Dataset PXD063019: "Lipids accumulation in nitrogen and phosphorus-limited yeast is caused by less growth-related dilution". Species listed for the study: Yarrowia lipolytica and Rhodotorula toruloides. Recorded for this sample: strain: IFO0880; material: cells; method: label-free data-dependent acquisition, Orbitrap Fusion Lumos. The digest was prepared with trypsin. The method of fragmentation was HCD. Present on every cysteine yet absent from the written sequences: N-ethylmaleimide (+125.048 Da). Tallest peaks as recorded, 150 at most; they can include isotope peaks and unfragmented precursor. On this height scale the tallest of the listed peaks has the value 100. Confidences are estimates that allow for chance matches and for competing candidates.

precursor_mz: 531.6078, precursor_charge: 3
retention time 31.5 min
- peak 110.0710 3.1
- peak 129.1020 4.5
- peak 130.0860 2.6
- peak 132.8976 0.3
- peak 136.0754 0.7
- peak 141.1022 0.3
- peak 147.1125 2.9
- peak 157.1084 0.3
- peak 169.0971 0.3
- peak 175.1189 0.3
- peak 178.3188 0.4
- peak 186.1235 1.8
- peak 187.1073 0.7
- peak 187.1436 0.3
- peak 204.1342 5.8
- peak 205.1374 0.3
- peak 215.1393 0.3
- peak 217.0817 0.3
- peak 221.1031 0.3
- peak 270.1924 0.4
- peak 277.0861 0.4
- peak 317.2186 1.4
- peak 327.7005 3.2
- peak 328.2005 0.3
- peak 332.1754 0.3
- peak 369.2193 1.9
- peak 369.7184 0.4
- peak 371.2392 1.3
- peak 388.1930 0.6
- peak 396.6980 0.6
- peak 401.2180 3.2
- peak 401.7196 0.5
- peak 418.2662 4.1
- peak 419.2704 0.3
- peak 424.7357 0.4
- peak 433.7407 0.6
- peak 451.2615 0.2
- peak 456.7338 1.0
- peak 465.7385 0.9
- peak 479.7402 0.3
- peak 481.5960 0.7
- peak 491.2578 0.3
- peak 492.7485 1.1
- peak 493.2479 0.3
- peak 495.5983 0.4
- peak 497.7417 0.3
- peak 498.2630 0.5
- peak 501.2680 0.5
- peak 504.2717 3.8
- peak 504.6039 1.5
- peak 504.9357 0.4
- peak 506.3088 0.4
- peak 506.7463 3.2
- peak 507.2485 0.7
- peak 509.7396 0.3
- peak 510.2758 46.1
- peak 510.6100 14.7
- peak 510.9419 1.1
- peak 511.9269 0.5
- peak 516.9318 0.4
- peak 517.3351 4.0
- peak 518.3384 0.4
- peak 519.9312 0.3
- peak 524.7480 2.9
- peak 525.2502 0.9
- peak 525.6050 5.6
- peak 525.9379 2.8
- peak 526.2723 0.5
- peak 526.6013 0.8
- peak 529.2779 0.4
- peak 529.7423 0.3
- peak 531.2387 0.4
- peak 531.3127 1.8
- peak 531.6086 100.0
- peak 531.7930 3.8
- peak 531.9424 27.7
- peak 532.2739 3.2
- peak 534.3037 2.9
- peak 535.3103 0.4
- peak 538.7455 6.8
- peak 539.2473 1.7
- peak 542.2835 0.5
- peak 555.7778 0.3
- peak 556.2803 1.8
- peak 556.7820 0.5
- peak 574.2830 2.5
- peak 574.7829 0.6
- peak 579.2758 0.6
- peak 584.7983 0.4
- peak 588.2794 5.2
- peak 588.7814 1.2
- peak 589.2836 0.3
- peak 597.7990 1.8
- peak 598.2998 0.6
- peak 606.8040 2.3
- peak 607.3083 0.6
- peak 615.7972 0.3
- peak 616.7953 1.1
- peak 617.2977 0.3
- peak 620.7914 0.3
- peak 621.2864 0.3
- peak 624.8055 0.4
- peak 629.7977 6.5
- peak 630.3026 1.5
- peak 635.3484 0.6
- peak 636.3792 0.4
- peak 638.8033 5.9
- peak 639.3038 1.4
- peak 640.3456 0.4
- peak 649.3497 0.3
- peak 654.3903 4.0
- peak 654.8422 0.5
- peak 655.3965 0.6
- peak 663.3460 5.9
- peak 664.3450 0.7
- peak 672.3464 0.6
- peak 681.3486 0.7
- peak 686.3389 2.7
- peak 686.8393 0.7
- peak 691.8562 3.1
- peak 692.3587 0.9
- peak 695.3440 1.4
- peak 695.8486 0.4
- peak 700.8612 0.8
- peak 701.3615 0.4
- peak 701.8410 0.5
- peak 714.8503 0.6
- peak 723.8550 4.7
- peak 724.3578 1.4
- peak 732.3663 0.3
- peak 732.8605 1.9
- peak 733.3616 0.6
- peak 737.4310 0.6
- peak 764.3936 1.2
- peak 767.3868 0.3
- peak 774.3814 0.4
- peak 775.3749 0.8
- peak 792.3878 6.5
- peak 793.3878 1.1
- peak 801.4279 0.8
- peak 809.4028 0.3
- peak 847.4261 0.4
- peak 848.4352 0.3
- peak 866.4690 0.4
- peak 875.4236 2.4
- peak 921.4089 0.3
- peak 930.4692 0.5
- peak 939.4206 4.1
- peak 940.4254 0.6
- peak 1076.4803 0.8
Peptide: RITYEEM[Oxidation]HVTIGK, probability 99%
Chemical formula: C69H113N19O22S
Calculated mass: 1591.8028 Da
Error: -0.8 ppm
Residues whose order the peaks leave open: R1-I2
Labelled peaks: 147.1125 is y1; 204.1342 is y2; 317.2186 is y3; 418.2662 is y4; 517.3351 is y5; 654.3903 is y6; 327.7005 is y6^2; 801.4279 is y7; 401.2180 is y7^2; 930.4692 is y8; 465.7385 is y8^2; 270.1924 is b2; 371.2392 is b3; 186.1235 is b3^2; 534.3037 is b4; 663.3460 is b5; 332.1754 is b5^2; 792.3878 is b6; 396.6980 is b6^2; 939.4206 is b7; 1076.4803 is b8; 538.7455 is b8^2; 588.2794 is b9^2; 638.8033 is b10^2; 695.3440 is b11^2; 723.8550 is b12^2; 129.1020 is y1-H2O; 130.0860 is y1-NH3; 187.1073 is y2-NH3; 636.3792 is y6-H2O; 737.4310 is y7-CH4SO; 369.2193 is y7-CH4SO^2; 866.4690 is y8-CH4SO; 433.7407 is y8-CH4SO^2; 456.7338 is y8-H2O^2; 774.3814 is b6-H2O; 875.4236 is b7-CH4SO; 921.4089 is b7-H2O; 529.7423 is b8-H2O^2; 579.2758 is b9-H2O^2; 629.7977 is b10-H2O^2; 686.3389 is b11-H2O^2; 714.8503 is b12-H2O^2; 506.3088 is a4; 635.3484 is a5; 764.3936 is a6; 510.2758 is p-CH4SO^3; 525.6050 is p-H2O^3; 531.6086 is p^3; 187.1436 is internal IT-CO; 215.1393 is internal IT; 277.0861 is internal EM[Oxidation]; 507.2485 is internal ITYE; 110.0710 is imm H; 136.0754 is imm Y; 205.1374 is y2+i; 328.2005 is y6^2+i; 369.7184 is y7-CH4SO^2+i; 401.7196 is y7^2+i; 419.2704 is y4+i; 510.6100 is p-CH4SO^3+i; 510.9419 is p-CH4SO^3+2i; 518.3384 is y5+i; 525.9379 is p-H2O^3+i; 526.2723 is p-H2O^3+2i; 531.9424 is p^3+i; 532.2739 is p^3+2i; 535.3103 is b4+i; 539.2473 is b8^2+i; 588.7814 is b9^2+i; 589.2836 is b9^2+2i; 630.3026 is b10-H2O^2+i; 639.3038 is b10^2+i; 655.3965 is y6+i; 664.3450 is b5+i; 686.8393 is b11-H2O^2+i; 695.8486 is b11^2+i; 724.3578 is b12^2+i; 793.3878 is b6+i; 940.4254 is b7+i